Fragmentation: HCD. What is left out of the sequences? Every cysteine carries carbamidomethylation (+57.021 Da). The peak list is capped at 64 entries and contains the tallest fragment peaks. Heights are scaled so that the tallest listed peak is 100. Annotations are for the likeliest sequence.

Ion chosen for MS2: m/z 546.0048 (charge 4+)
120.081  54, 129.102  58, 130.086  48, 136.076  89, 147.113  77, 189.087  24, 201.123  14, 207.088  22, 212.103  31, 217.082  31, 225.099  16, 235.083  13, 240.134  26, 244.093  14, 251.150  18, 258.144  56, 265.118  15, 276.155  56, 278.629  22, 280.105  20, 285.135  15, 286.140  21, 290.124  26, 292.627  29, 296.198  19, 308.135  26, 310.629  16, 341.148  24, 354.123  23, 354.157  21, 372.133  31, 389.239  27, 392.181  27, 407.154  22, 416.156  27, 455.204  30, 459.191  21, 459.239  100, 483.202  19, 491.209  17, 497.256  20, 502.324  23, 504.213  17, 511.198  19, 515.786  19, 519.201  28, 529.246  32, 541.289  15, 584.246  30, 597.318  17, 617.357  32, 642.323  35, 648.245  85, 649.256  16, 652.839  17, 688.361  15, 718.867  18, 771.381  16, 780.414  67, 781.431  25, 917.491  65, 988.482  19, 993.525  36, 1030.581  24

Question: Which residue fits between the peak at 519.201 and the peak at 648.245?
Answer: The residue mass of glutamate (E) is 129.043, which matches the gap of 129.044.

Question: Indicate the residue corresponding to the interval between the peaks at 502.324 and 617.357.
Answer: gap=115.033; residue=aspartate (D); residue mass=115.027

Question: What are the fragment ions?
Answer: 147.113 -> y1 +K | 276.155 -> y2 +E | 389.239 -> y3 +L | 502.324 -> y4 +L | 617.357 -> y5 +D | 780.414 -> y6 +Y | 459.239 -> y7²⁺ +H | 515.786 -> y8²⁺ +I | 597.318 -> y9²⁺ +Y | 372.133 -> b3 +M(+15.99)SH | 519.201 -> b4 +F | 648.245 -> b5 +E | 129.102 -> y1-H2O | 130.086 -> y1-NH3 | 258.144 -> y2-H2O | 652.839 -> y10-H2O²⁺ | 308.135 -> b3-CH4SO | 354.123 -> b3-H2O | 455.204 -> b4-CH4SO | 584.246 -> b5-CH4SO | 491.209 -> a4 | 207.088 -> internal SH-H2O | 212.103 -> internal PN | 225.099 -> internal SH | 244.093 -> internal NE | 251.150 -> internal IH | 285.135 -> internal HF | 341.148 -> internal EPN | 392.181 -> internal YDL | 407.154 -> internal NEY | 416.156 -> internal HYD | 504.213 -> internal PNEY | 120.081 -> Imm-F | 136.076 -> Imm-Y

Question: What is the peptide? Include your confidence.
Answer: M(+15.99)SHFEPNEYIHYDLLEK
How sure: 99%

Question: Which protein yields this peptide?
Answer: Aconitate hydratase, mitochondrial (ACO2, Q99798), residues 34 to 50.

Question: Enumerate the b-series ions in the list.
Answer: b3, b4 and b5.

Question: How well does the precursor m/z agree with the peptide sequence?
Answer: Calculation gives m/z 546.0044, hence an error of +0.7 ppm.

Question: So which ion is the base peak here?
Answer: m/z 459.239 = y7²⁺; the last 7 residues (HYDLLEK), charge 2+.